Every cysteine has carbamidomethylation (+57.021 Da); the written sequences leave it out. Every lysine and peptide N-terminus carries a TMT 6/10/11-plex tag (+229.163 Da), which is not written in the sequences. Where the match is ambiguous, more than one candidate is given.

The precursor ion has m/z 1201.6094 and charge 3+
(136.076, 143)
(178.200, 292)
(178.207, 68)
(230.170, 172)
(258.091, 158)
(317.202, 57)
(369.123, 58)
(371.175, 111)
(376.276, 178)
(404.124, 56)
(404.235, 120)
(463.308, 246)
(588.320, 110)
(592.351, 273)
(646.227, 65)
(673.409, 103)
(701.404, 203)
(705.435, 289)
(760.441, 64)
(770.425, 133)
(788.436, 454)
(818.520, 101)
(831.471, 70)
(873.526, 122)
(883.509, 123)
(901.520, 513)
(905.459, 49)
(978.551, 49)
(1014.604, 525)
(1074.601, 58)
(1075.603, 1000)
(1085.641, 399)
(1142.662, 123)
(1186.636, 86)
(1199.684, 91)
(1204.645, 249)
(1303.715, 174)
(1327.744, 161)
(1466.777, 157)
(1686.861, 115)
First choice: SSPSLSILAGGQCNESVGYYVEPCIIESK (99%)
Error: +0.4 ppm
Bond coverage: 22 of 28
Species: Mus musculus
Neutral mass: 3601.806 Da
Order taken from the database: P3-S4, C13-V17, G18-Y19
Identified fragments: y1 +K at 376.276, y2 +S at 463.308, y3 +E at 592.351, y4 +I at 705.435, y5 +I at 818.520, y6 +C at 978.551, y7 +P at 1075.603, y8 +E at 1204.645, y9 +V at 1303.715, y10 +Y at 1466.777, y12 +GY at 1686.861, b1 +S at 317.202, b2 +S at 404.235, b4 +PS at 588.320, b5 +L at 701.404, b6 +S at 788.436, b7 +I at 901.520, b8 +L at 1014.604, b9 +A at 1085.641, b10 +G at 1142.662, b11 +G at 1199.684, b12 +Q at 1327.744, y8-H2O at 1186.636, b6-H2O at 770.425, b7-H2O at 883.509, a5 at 673.409, a6 at 760.441, a7 at 873.526, int PC at 258.091, int PCI at 371.175, int CNE at 404.124, imm Y at 136.076, tag ion at 230.170

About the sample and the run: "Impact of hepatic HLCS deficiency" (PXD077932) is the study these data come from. The sample under study is from Mus musculus. The sample: run type: fraction series; material: liver; genotype: Hlcs floxed; time: 24 h fasted; tmt mix: eGFP-injected control and iCre-injected Hlcs liver knockout; fraction: 4. Digestion protease: trypsin. Spectra were acquired by HCD fragmentation; the instrument was Orbitrap Fusion Lumos.